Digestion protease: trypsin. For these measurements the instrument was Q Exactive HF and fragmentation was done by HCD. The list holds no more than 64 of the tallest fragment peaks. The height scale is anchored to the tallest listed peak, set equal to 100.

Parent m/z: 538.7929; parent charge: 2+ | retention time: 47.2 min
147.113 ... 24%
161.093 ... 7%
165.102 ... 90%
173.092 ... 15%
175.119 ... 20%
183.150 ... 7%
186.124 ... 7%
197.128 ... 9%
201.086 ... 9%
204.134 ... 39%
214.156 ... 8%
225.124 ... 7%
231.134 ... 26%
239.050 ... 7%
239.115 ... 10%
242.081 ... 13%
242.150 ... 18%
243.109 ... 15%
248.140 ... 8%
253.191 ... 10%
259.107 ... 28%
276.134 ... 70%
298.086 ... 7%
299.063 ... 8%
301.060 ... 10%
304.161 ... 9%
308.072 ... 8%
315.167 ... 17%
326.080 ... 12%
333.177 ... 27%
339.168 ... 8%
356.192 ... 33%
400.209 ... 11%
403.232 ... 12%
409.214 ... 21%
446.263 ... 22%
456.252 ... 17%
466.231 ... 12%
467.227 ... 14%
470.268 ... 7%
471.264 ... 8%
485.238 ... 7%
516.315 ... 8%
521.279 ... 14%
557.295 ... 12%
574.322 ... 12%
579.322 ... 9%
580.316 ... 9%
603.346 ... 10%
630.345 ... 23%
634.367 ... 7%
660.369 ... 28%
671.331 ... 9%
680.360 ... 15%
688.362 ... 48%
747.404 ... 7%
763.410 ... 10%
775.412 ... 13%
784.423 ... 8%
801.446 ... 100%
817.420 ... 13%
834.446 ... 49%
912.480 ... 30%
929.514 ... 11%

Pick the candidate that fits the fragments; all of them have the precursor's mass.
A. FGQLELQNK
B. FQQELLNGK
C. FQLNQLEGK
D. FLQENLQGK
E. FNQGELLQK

FQLNQLEGK (C). Per candidate, the matched b and y ions number 3 for A, 5 for B, 9 for C, 4 for D and 2 for E.

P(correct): 0.90
Assigned peaks:
| m/z | ion |
|---|---|
| 147.113 | y1 +K |
| 204.134 | y2 +G |
| 333.177 | y3 +E |
| 446.263 | y4 +L |
| 574.322 | y5 +Q |
| 688.362 | y6 +N |
| 801.446 | y7 +L |
| 929.514 | y8 +Q |
| 276.134 | b2 +FQ |
| 186.124 | y2-18 |
| 315.167 | y3-18 |
| 557.295 | y5-17 |
| 671.331 | y6-17 |
| 784.423 | y7-17 |
| 912.480 | y8-17 |
| 456.252 | y8-18^2+ |
| 259.107 | b2-17 |
| 248.140 | a2 |
| 214.156 | int QL-28 |
| 242.150 | int QL |
| 243.109 | int NQ |
| 356.192 | int QLN |
| 485.238 | int NQLE |